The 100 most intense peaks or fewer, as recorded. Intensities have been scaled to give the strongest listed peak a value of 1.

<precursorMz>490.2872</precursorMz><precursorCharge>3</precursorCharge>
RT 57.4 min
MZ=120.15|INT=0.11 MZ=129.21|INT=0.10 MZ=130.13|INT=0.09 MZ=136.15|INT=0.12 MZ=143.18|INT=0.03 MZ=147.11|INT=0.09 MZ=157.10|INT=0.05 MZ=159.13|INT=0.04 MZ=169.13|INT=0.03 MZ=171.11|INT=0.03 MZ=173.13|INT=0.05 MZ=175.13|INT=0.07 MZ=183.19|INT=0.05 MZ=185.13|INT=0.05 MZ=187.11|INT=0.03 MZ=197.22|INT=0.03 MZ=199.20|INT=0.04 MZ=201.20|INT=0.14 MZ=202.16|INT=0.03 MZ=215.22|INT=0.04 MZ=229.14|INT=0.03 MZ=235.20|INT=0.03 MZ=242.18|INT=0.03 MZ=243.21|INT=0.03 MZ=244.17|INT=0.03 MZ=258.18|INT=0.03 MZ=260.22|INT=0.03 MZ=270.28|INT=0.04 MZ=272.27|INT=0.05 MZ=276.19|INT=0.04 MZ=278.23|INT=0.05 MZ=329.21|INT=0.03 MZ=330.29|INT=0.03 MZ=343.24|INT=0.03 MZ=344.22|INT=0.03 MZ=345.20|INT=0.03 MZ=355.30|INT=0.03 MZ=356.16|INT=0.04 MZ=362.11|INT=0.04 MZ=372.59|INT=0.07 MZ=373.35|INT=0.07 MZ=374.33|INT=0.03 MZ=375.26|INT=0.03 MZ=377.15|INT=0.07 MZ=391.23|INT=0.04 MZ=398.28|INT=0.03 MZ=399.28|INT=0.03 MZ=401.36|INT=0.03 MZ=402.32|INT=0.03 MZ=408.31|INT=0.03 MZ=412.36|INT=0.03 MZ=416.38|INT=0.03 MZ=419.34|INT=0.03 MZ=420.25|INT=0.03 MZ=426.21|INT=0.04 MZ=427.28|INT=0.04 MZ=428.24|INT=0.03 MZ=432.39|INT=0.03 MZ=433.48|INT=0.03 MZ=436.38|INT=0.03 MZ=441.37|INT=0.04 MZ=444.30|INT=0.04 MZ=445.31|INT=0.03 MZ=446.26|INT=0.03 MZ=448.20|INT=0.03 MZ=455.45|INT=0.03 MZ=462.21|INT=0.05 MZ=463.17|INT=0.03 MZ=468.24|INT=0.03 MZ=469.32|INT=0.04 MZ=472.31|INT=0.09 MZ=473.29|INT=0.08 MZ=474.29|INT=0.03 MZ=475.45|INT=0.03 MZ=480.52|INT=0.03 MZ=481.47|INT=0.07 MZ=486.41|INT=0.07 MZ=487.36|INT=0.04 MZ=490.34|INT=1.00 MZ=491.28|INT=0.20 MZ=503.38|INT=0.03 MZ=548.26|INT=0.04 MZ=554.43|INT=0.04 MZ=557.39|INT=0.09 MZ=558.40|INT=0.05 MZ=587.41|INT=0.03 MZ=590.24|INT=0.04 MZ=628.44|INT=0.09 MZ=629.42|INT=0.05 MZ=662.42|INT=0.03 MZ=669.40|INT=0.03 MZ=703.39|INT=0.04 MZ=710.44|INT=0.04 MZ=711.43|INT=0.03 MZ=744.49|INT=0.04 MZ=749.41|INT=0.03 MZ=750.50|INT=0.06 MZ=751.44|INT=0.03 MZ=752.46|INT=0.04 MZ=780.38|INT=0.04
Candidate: LAQGVSATLAALTPR 0.99
Mods: none
Monoisotopic mass: 1467.8409 Da
Precursor mass error: -0.8 ppm
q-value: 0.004
Order not shown by the fragments: L1-A2, Q3-V5, S6-L9
Identified fragments: y1 (175.13), y2 (272.27), y3 (373.35), y4 (486.41), y5 (557.39), y6 (628.44), b2 (185.13), b5 (469.32), y3-18 (355.30), y5 isotope (558.40)

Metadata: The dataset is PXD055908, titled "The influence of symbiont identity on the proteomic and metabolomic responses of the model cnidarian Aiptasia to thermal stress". The biological source of the sample is Exaiptasia diaphana. Experimental condition: material: host tissue fraction (symbionts removed). Digestion: trypsin. Run on Orbitrap Fusion Lumos, fragmented with HCD. Expect fragment mass errors of up to 0.5 m/z.